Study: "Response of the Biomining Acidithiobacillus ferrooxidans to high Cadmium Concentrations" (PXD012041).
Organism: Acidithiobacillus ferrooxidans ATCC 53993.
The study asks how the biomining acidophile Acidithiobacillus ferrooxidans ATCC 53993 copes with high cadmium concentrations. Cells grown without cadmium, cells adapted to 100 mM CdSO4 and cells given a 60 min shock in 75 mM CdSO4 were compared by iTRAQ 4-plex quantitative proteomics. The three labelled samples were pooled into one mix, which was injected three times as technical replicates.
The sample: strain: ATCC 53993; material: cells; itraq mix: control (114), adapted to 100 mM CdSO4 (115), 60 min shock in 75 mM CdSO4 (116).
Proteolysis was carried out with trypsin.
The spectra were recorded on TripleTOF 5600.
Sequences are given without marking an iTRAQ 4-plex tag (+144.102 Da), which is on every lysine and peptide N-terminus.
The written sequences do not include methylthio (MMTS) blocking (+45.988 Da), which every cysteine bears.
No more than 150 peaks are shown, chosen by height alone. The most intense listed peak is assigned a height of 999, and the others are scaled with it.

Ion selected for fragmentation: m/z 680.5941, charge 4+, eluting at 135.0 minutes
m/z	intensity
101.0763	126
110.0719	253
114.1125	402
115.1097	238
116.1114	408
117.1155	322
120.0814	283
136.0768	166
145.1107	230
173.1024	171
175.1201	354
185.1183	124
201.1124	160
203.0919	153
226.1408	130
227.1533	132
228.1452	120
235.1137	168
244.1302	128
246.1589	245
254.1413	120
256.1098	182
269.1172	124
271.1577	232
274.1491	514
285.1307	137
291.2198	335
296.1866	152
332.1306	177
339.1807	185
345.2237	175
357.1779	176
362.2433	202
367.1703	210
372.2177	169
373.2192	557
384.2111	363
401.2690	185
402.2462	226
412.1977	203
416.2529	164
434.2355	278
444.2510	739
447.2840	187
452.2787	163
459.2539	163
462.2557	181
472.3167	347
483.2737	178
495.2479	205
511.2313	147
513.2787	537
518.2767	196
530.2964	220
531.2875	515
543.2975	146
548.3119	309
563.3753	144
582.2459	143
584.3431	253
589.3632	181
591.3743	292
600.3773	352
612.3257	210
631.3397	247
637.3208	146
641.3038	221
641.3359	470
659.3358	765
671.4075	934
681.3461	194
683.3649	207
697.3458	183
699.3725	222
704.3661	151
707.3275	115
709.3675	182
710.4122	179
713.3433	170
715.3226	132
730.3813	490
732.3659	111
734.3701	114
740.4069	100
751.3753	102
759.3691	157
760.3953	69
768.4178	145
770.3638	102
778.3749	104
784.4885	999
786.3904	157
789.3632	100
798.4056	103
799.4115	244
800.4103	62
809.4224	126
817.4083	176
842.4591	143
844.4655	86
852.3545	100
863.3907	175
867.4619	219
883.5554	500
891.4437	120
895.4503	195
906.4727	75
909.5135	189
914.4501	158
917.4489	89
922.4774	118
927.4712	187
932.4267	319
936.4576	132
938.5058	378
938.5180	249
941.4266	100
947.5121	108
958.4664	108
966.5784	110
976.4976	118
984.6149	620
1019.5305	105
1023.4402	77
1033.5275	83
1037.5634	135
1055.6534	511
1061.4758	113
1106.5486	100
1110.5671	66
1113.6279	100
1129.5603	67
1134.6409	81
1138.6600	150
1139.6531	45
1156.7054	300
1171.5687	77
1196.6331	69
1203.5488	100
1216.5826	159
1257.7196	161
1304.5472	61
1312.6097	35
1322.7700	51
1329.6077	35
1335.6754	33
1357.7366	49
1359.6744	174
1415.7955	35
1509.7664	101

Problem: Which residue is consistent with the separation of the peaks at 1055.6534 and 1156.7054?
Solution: Gap: 101.0520 | Match: threonine (T) | Residue mass: 101.0477

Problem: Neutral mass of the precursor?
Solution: Neutral mass: 2718.347 Da; formula: (m/z − 1.00728) × 4.

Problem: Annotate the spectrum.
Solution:
y1 +R: 175.1201
y4 +AII: 472.3167
y5 +Q: 600.3773
y6 +A: 671.4075
y7 +L: 784.4885
y8 +V: 883.5554
y9 +T: 984.6149
y10 +A: 1055.6534
y11 +T: 1156.7054
y12 +T: 1257.7196
y14 +GT: 1415.7955
b1 +E: 274.1491
b2 +V: 373.2192
b3 +A: 444.2510
b4 +S: 531.2875
b5 +Q: 659.3358
b6 +A: 730.3813
b7 +S: 817.4083
b8 +D: 932.4267
b9 +E: 1061.4758
b12 +AGD: 1304.5472
y11-H2O: 1138.6600
y23-H2O²⁺: 1129.5603
b4-H2O: 513.2787
b5-H2O: 641.3359
b6-NH3: 713.3433
b7-H2O: 799.4115
b8-H2O: 914.4501
a1: 246.1589
a2: 345.2237
a3: 416.2529
tag reporter: 114.1125
tag reporter: 115.1097
tag reporter: 116.1114
tag reporter: 117.1155
b7-H2O+i: 800.4103

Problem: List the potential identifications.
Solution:
1) EVASQASDEAGDGTTTATVLAQAIIR	high, 99%

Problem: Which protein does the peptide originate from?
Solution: Chaperonin GroEL (groEL, B5EN19), residues 76 to 101.